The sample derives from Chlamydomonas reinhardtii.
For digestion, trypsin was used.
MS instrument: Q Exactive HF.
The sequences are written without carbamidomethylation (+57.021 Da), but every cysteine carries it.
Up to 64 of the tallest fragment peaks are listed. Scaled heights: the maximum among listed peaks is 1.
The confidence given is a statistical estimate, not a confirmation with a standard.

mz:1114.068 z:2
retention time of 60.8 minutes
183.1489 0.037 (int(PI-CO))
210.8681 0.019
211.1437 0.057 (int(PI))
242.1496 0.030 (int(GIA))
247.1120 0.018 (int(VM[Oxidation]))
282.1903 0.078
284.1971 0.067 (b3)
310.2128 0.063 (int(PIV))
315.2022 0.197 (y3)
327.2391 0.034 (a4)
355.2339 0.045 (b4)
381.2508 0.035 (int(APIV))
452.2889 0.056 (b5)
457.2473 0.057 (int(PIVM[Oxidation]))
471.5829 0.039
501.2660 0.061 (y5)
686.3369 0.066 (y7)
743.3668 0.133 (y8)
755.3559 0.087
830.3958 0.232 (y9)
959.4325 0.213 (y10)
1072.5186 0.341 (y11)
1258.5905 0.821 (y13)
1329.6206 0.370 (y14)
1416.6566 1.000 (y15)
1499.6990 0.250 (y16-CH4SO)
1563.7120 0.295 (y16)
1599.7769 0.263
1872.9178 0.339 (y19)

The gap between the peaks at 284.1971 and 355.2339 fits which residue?
Observed difference: 71.0368. Matching residue: alanine (A). Residue mass: 71.0371.

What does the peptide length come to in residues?
It has 23 residues.

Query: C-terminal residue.
The residue is lysine (K).

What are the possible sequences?
LGIAPIVM[Oxidation]SAGELESGNAGEPAK (prob. 99%)

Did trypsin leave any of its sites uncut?
Zero.